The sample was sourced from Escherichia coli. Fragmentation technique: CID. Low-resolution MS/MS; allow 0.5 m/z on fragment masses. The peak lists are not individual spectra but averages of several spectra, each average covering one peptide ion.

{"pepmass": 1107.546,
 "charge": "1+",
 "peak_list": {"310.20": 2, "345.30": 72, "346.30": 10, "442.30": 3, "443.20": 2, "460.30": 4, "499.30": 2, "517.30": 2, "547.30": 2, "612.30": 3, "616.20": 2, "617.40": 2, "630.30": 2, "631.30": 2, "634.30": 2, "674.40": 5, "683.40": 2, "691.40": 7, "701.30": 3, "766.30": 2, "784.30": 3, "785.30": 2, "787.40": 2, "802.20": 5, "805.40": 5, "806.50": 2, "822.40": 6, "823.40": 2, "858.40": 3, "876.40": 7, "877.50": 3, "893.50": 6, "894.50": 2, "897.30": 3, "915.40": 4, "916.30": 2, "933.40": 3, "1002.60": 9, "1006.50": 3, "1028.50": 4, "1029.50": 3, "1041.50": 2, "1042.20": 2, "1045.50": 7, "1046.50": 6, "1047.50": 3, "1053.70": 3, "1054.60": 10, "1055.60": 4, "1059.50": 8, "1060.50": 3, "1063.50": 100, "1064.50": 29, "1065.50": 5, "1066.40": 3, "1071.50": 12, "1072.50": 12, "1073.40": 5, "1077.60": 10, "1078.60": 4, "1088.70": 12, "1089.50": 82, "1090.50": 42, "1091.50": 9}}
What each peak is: y3 +GLR at 345.30, parent-H2O at 1089.50
Rank 1: TIAMGSSDGLR (near certain)
Monoisotopic mass: 1106.5390 Da; Cleavages seen: 1 of 10; Source protein: ATP synthase subunit beta (atpD, P0ABB4); Residues: 54-64